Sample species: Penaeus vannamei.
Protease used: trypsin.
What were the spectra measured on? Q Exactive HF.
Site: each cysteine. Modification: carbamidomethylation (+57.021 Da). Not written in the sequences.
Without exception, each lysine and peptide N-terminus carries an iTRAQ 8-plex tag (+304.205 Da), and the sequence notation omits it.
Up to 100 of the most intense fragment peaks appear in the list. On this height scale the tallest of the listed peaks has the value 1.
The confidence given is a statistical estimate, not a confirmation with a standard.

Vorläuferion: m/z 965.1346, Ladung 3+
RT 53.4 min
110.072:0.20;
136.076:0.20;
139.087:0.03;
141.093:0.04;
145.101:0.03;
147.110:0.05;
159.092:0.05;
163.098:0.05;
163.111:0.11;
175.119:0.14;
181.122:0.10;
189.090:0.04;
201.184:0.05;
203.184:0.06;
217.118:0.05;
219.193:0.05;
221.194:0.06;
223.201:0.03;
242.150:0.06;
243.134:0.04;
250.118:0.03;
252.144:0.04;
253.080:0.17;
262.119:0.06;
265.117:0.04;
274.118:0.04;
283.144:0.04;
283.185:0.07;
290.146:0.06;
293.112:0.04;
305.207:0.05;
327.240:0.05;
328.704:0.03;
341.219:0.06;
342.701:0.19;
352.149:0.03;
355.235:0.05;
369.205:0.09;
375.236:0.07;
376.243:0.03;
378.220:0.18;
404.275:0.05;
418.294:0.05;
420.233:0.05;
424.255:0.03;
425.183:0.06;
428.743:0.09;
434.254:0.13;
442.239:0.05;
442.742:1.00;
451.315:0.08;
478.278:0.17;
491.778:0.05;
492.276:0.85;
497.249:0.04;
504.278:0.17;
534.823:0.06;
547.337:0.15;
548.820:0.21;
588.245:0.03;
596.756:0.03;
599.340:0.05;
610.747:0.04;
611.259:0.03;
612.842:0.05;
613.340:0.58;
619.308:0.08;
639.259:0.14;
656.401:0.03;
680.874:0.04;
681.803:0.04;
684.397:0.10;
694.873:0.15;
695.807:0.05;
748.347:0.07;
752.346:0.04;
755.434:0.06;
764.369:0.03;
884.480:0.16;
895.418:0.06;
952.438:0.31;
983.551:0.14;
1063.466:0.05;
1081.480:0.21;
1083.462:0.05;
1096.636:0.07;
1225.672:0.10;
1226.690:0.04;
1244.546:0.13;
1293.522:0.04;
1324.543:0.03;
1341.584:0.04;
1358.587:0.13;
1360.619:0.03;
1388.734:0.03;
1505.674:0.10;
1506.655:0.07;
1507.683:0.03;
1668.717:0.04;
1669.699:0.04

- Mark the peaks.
  175.119	y1
375.236	y3
504.278	y4
619.308	y5
748.347	y6
895.418	y7
952.438	y8
1081.480	y9
1244.546	y10
1358.587	y11
1668.717	y13
434.254	b1
547.337	b2
684.397	b3
342.701	b3^2
755.434	b4
378.220	b4^2
884.480	b5
442.742	b5^2
983.551	b6
492.276	b6^2
1096.636	b7
548.820	b7^2
1225.672	b8
613.340	b8^2
1388.734	b9
694.873	b9^2
1063.466	y9-H2O
656.401	a3
243.134	internal IE
262.119	internal FN
265.117	internal EY-CO
293.112	internal EY
425.183	internal YFN
588.245	internal YFNY
110.072	immonium H
136.076	immonium Y

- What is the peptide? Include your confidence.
  ELHAEVIEYFNYEGFEDESLR
Conf.: very strong